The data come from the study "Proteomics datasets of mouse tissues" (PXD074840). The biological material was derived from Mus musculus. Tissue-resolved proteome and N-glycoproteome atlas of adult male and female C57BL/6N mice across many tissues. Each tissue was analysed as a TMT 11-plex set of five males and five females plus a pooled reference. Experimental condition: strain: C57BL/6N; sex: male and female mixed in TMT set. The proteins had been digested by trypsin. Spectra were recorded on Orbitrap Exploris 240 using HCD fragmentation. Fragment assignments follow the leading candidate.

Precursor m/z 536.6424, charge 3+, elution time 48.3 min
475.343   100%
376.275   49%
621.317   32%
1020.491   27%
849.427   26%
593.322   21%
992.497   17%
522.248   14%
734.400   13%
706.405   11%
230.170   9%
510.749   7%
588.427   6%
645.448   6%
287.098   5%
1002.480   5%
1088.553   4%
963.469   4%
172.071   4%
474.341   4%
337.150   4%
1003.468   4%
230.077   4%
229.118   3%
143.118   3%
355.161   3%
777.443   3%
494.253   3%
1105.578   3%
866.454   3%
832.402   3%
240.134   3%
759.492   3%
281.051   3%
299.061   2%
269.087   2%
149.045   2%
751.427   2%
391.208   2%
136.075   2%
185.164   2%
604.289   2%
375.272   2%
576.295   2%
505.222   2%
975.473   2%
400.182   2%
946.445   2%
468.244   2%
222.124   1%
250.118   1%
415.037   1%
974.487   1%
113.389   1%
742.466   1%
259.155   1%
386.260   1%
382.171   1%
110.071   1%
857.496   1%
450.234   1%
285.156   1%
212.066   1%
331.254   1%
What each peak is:
376.275 y1
475.343 y2
588.427 y3
645.448 y4
759.492 y5
391.208 b3
522.248 b4
621.317 b5
734.400 b6
849.427 b7
963.469 b8
1020.491 b9
510.749 b9^2+
742.466 y5-NH3
857.496 y6-NH3
505.222 b4-NH3
604.289 b5-NH3
832.402 b7-NH3
946.445 b8-NH3
1002.480 b9-H2O
1003.468 b9-NH3
494.253 a4
593.322 a5
706.405 a6
992.497 a9
172.071 int(NG)
229.118 int(ID)
230.077 int(DN)
285.156 int(NGI)
287.098 int(DNG)
400.182 int(IDNG)
230.170 intact tag
Candidate: RFSMVIDNGIVK[TMT6plex]
Reliability: 99%
Modifications: a TMT 6/10/11-plex tag on K12
Elemental formula: C69[13C]4H123N18[15N]O19S
Bond coverage: 9 of 11
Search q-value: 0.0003